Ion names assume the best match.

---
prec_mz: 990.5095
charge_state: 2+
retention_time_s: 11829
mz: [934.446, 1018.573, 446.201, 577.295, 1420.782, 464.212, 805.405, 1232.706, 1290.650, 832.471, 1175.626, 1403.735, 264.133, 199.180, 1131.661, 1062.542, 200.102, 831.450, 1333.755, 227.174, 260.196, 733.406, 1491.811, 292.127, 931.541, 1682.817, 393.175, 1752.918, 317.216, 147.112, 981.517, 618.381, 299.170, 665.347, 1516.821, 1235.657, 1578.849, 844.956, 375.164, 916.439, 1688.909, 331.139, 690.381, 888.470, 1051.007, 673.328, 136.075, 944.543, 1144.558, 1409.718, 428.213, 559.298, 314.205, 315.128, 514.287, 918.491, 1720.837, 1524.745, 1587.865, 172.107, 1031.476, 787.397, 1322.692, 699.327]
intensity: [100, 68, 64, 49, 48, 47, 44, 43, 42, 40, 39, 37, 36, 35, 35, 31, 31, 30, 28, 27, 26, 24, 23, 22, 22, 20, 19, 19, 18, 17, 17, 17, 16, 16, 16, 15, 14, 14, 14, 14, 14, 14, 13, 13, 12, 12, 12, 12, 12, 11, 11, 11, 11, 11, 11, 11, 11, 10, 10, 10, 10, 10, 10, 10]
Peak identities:
147.11 y1 +K
260.20 y2 +I
665.35 y5 +EFE
934.45 y8 +PGD
1062.54 y9 +K
1175.63 y10 +L
1290.65 y11 +D
1403.74 y12 +L
1516.82 y13 +L
1587.87 y14 +A
1688.91 y15 +T
844.96 y15++
292.13 b2 +[Carbamidomethyl]-AY
393.18 b3 +T
464.21 b4 +A
577.30 b5 +L
690.38 b6 +L
805.41 b7 +D
918.49 b8 +L
1720.84 b15
916.44 y8-H2O
375.16 b3-H2O
446.20 b4-H2O
787.40 b7-H2O
264.13 a2
981.52 precursor-H2O++
199.18 LL-CO internal
227.17 LL internal
136.08 immonium Y
Interpretation: [Carbamidomethyl]-AYTALLDLKPGDEFEIK (prob. 40%) or something unlisted (prob. 60%)

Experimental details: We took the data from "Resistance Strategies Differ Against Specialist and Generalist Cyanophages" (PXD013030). Sample details: organism: Synechococcus; treatment: cyanophage infection. Peptides were produced with trypsin as the protease. Fragmentation by HCD; spectra measured on Q Exactive.